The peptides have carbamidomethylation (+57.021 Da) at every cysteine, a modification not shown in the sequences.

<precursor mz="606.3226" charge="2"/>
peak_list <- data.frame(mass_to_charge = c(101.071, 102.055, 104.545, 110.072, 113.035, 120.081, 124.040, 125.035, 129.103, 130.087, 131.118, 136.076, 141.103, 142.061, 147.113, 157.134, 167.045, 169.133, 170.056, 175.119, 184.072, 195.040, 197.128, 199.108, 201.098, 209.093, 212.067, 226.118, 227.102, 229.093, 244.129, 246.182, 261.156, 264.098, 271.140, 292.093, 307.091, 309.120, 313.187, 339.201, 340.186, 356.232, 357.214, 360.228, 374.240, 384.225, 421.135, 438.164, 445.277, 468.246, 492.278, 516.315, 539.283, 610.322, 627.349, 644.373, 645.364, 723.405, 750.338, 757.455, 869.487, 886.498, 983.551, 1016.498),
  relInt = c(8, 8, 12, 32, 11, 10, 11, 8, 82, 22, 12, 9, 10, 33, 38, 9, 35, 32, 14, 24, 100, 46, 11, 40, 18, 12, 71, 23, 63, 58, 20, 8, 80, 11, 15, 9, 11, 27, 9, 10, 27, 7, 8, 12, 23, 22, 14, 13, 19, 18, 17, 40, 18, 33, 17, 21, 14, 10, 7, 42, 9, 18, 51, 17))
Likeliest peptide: NNPELQAAINK 99%
Matched intensity: 63%; Bonds covered: 9 of 10; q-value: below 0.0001; Protein: ABC transporter, phosphonate, periplasmic substrate-binding protein (L490_2302, A0ABR4REC7); Taxon: Bordetella bronchiseptica; Measured neutral mass: 1210.631 Da; Residues whose order the peaks leave open: none
Assigned peaks: 101.071: immonium Q, 102.055: immonium E, 129.103: y1-H2O, 130.087: y1-NH3, 147.113: y1, 199.108: internal-PE-CO, 201.098: a2, 209.093: internal-PE-H2O, 212.067: b2-NH3, 227.102: internal-PE, 229.093: b2, 244.129: y2-NH3, 261.156: y2, 271.140: internal-QAA, 309.120: b3-NH3, 313.187: internal-LQA, 340.186: internal-PEL, 356.232: y3-H2O, 357.214: y3-NH3, 374.240: y3, 384.225: internal-LQAA, 438.164: b4-NH3, 445.277: y4, 468.246: internal-PELQ, 492.278: y9(2+), 516.315: y5, 539.283: internal-PELQA, 610.322: internal-PELQAA, 627.349: y6-NH3, 644.373: y6, 750.338: b7-NH3, 757.455: y7, 886.498: y8, 983.551: y9

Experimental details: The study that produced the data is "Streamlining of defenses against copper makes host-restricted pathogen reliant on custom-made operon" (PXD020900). In terms of species, the sample is from Bordetella bronchiseptica. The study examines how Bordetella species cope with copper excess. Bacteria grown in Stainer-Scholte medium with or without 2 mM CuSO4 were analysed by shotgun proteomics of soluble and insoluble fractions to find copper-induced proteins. Conditions of this sample: material: cells; medium: Stainer-Scholte medium. Protease: trypsin. Mass spectrometer: Q Exactive.